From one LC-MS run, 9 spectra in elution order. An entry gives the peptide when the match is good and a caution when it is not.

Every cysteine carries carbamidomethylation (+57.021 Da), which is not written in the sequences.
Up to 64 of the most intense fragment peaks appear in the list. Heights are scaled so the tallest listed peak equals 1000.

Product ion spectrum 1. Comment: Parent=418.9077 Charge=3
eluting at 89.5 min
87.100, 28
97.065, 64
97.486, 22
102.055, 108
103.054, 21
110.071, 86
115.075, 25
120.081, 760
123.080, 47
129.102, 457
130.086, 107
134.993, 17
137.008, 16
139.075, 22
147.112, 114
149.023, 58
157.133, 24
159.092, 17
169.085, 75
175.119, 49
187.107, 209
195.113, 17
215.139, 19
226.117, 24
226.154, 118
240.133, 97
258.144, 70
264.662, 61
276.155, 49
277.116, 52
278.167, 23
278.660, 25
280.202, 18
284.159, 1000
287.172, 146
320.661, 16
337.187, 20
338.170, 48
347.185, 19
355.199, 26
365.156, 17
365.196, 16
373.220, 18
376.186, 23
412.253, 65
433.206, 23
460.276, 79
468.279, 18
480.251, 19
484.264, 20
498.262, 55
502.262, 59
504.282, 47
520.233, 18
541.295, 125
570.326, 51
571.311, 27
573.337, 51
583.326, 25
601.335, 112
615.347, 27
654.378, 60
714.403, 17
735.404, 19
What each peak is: 187.107 [y2 +PA], 284.159 [y3 +P], 412.253 [y4 +K], 541.295 [y5 +E], 654.378 [y6 +I], 226.154 [b2 +PK], 373.220 [b3 +F], 502.262 [b4 +E], 601.335 [b5 +V], 714.403 [b6 +I], 583.326 [b10 2+], 570.326 [y10-H2O 2+], 573.337 [a5], 195.113 [internal PP], 240.133 [internal EK-H2O], 258.144 [internal EK], 277.116 [internal FE], 376.186 [internal FEV], 468.279 [internal IEKP], 504.282 [internal KFEV], 102.055 [immonium E], 120.081 [immonium F]
Leading candidate: PKFEVIEKPPA [99%]
Precursor neutral mass: 1253.701 Da

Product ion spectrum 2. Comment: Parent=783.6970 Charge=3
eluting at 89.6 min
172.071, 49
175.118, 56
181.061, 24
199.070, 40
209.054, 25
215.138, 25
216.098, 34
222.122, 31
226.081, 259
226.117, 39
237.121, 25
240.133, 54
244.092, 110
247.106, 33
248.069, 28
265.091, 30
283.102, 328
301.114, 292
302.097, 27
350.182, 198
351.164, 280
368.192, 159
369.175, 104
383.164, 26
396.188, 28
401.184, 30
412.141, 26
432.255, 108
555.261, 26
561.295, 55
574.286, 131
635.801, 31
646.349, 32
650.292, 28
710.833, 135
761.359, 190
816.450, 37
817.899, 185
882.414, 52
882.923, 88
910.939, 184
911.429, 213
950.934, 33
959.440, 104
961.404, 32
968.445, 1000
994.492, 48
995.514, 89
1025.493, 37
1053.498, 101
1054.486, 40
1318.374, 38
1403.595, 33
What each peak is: 175.118 [y1 +R], 432.255 [y4 +VSA], 561.295 [y5 +E], 574.286 [y10 2+], 710.833 [y13 2+ +SAD], 761.359 [y14 2+ +T], 817.899 [y15 2+ +L], 882.414 [y16 2+ +E], 910.939 [y17 2+ +G], 968.445 [y18 2+ +N[Deamidated]], 1053.498 [y20 2+ +GI], 244.092 [b2 +EN], 301.114 [b3 +G], 959.440 [y18-H2O 2+], 226.081 [b2-H2O], 283.102 [b3-H2O], 396.188 [b4-H2O], 216.098 [a2], 172.071 [internal NG], 215.138 [internal LT], 302.097 [internal N[Deamidated]GE], 882.923 [y16 2+ isotope]
Leading candidate: ENGIN[Deamidated]GELTSADRETAEEVSAR [40%]
Precursor neutral mass: 2348.069 Da

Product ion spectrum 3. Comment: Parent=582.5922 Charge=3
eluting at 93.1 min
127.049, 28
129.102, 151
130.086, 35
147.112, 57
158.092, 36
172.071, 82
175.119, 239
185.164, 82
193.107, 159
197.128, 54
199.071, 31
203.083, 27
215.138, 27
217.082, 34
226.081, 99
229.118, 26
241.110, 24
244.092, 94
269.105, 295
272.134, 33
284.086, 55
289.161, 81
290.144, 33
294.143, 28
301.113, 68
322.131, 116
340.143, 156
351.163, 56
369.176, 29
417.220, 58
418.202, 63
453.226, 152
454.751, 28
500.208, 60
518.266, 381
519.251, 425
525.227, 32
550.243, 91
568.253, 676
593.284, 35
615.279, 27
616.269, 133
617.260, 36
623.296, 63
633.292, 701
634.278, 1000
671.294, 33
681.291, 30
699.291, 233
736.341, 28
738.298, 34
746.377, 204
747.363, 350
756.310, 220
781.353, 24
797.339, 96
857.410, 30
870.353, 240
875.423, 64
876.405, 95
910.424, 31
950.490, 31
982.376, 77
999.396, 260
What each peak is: 175.119 [y1 +R], 289.161 [y2 +N], 417.220 [y3 +Q], 518.266 [y4 +T], 633.292 [y5 +D], 746.377 [y6 +I], 875.423 [y7 +E], 269.105 [b2 +HM], 340.143 [b3 +A], 453.226 [b4 +L], 568.253 [b5 +D], 699.291 [b6 +M], 756.310 [b7 +G], 870.353 [b8 +N], 999.396 [b9 +E], 500.208 [b9 2+], 158.092 [y1-NH3], 272.134 [y2-NH3], 615.279 [y5-H2O], 616.269 [y5-NH3], 857.410 [y7-H2O], 322.131 [b3-H2O], 550.243 [b5-H2O], 681.291 [b6-H2O], 738.298 [b7-H2O], 982.376 [b9-NH3], 241.110 [a2], 671.294 [a6], 172.071 [internal GN], 199.071 [internal DT-H2O], 203.083 [internal MA], 217.082 [internal DT], 226.081 [internal NE-H2O], 229.118 [internal LD], 244.092 [internal NE], 301.113 [internal GNE]
Leading candidate: HMALDMGNEIDTQNR picked at isotope +1 [60%]; or HMALDMGNEIDTQ[Deamidated]NR [25%]; or HMALDMGNEIDTQN[Deamidated]R [5%]
Precursor neutral mass: 1744.755 Da (M+1 peak)

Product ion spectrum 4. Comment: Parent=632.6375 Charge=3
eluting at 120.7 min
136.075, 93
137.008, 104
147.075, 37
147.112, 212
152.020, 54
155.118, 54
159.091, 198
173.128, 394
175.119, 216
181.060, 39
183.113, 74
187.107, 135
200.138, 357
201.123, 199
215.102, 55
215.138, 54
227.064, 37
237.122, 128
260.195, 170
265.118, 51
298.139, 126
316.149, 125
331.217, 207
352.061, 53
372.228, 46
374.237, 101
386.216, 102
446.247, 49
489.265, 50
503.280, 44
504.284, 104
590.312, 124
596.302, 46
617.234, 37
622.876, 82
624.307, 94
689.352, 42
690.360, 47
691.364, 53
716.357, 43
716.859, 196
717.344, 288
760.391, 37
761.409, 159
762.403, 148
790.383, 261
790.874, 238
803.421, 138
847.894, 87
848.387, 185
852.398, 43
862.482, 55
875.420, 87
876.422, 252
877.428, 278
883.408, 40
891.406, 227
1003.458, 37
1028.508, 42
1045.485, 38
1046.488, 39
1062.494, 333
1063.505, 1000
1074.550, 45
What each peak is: 175.119 [y1 +R], 331.217 [y2 +R], 446.247 [y3 +D], 624.307 [y11 2+], 716.859 [y13 2+ +GQ], 790.383 [y14 2+ +F], 847.894 [y15 2+ +D], 891.406 [y16 2+ +S], 201.123 [b2 +IS], 316.149 [b3 +D], 1028.508 [y9-NH3], 183.113 [b2-H2O], 298.139 [b3-H2O], 852.398 [b16-NH3 2+], 173.128 [a2]
Leading candidate: ISDFGQMASGLNIDDRR picked at isotope +1 [55%]; or ISDFGQ[Deamidated]MASGLNIDDRR [25%]
Precursor neutral mass: 1894.891 Da (M+1 peak)

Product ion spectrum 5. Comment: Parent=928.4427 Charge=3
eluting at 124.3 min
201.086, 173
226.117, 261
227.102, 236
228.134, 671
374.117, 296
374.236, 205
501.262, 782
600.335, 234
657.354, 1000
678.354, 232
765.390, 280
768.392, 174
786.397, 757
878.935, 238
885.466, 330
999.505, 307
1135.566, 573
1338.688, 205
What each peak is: 374.236 [y4], 600.335 [y6 +PE], 657.354 [y7 +G], 786.397 [y8 +E], 885.466 [y9 +V], 999.505 [y10 +N], 1338.688 [y13 +PEL], 768.392 [y8-H2O], 227.102 [internal PE], 228.134 [internal IN]
Leading candidate: GDINIEGPSM[Oxidation]N[Deamidated]IEGPELNVEGPEGGLK picked at isotope +1 [40%]; or GDIN[Deamidated]IEGPSM[Oxidation]NIEGPELNVEGPEGGLK picked at isotope +1 [35%]; or GDINIEGPSM[Oxidation]NIEGPELNVEGPEGGLK picked at isotope +2 [10%]
Precursor neutral mass: 2782.306 Da (M+1 peak)

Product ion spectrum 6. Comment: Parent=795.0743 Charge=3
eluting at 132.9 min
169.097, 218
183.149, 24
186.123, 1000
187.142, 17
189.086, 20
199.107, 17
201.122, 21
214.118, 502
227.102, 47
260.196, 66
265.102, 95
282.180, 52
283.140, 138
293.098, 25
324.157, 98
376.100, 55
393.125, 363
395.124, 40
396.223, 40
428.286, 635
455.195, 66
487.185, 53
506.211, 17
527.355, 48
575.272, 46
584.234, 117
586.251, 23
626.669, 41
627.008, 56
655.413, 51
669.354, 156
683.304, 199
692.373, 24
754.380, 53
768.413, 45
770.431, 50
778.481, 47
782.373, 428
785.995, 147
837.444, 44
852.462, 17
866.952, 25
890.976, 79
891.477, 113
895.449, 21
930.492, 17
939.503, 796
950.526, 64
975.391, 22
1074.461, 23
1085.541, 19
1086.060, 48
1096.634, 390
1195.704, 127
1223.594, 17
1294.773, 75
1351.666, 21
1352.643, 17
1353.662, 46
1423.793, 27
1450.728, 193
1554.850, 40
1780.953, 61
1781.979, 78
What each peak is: 260.196 [y2 +LK], 428.286 [y4 +PA], 527.355 [y5 +V], 655.413 [y6 +Q], 770.431 [y7 +D], 1096.634 [y10 +PTK], 1195.704 [y11 +V], 1294.773 [y12 +V], 1554.850 [y14 +ME], 1780.953 [y16 +PE], 890.976 [y16 2+], 214.118 [b2 +NV], 186.123 [a2], 169.097 [internal PA], 199.107 [internal PT], 227.102 [internal PE], 282.180 [internal PAL], 396.223 [internal QVPA], 487.185 [internal PEME], 586.251 [internal PEMEV], 669.354 [internal PTKDQV], 891.477 [y16 2+ isotope]
Leading candidate: NVCLP[Oxidation]PEMEVVPTKDQVPALK picked at isotope +3 [90%]
Precursor neutral mass: 2382.201 Da (M+3 peak)

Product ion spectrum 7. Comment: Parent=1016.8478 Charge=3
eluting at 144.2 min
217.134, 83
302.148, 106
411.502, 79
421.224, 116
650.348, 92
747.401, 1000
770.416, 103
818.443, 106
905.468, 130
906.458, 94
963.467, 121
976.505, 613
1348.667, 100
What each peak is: 650.348 [y6], 747.401 [y7 +P], 818.443 [y8 +A], 905.468 [y9 +S], 976.505 [y10 +A], 302.148 [b3 +FPG], 963.467 [b11], 217.134 [a2]
Leading candidate: FPGFGSGAGGKPLEGLSNGNNIASAPPFTSAK picked at isotope +1 [55%]
Precursor neutral mass: 3047.522 Da (M+1 peak)

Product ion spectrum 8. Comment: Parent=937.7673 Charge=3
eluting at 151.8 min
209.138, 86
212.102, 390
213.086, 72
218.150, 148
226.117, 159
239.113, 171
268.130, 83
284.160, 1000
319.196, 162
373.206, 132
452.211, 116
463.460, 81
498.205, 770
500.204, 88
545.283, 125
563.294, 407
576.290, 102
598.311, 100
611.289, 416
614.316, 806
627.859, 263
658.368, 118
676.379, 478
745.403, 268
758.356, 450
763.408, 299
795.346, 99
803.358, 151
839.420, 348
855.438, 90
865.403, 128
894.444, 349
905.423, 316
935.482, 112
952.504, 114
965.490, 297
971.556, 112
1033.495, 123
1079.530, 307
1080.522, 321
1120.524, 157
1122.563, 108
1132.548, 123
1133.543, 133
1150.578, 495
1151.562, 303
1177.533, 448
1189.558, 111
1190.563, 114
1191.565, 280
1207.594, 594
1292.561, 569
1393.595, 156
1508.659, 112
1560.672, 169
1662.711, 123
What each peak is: no ion series assigned
Leading candidate: not identified
Precursor neutral mass: 2810.280 Da

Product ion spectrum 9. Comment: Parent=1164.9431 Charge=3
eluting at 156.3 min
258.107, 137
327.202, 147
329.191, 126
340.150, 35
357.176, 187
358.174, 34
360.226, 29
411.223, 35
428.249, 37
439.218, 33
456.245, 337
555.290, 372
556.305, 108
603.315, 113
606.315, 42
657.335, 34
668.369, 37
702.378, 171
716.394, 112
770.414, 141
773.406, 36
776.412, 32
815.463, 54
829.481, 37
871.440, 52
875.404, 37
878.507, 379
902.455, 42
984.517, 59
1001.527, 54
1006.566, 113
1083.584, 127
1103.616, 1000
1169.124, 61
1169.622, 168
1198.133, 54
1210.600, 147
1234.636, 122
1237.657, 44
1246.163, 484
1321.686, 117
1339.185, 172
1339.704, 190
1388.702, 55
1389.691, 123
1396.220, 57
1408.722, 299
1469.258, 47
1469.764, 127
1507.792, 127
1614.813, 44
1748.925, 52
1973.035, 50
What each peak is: 329.191 [y3 +GPR], 555.290 [y5 +PE], 668.369 [y6 +L], 878.507 [y8 +PL], 1006.566 [y10 +GA], 1103.616 [y11 +P], 1321.686 [y13 +SM], 1408.722 [y14 +S], 1507.792 [y15 +V], 1748.925 [y17 +QL], 1973.035 [y19 +SH], 1169.124 [y23 2+], 1246.163 [y25 2+ +PG], 1339.185 [y27 2+ +GE], 327.202 [b3 +VVQ], 456.245 [b4 +E], 702.378 [b6 +VF], 815.463 [b7 +L], 1001.527 [b9 +GE], 1469.258 [b29 2+], 1237.657 [y25-NH3 2+], 439.218 [b4-NH3], 1234.636 [b12-H2O], 1388.702 [b14-H2O], 1389.691 [b14-NH3], 428.249 [a4], 258.107 [internal QE], 357.176 [internal VQE], 360.226 [internal VFL], 1169.622 [y23 2+ isotope], 1469.764 [b29 2+ isotope]
Leading candidate: VVQEVFLGEPGPPGLSHQLVSSMPGAPLLPEGPR picked at isotope +1 [90%]
Precursor neutral mass: 3491.807 Da (M+1 peak)

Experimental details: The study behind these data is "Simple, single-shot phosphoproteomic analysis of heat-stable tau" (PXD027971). Organisms in this study: Macaca mulatta and Rattus norvegicus. Heat-stable (boiled, high salt, beta-mercaptoethanol) brain lysate; DTT or TCEP reduction, iodoacetamide alkylation, trypsin digestion, C18 desalting; total or TiO2-enriched phosphopeptides; nanoAcquity C18 140 min gradient, Q Exactive Plus, top-20 DDA HCD. Conditions of this sample: material: dorsolateral prefrontal cortex; time: 15.5 years of age; age group: young; extract: heat-stable fraction, total lysate (unenriched). The protease here was trypsin.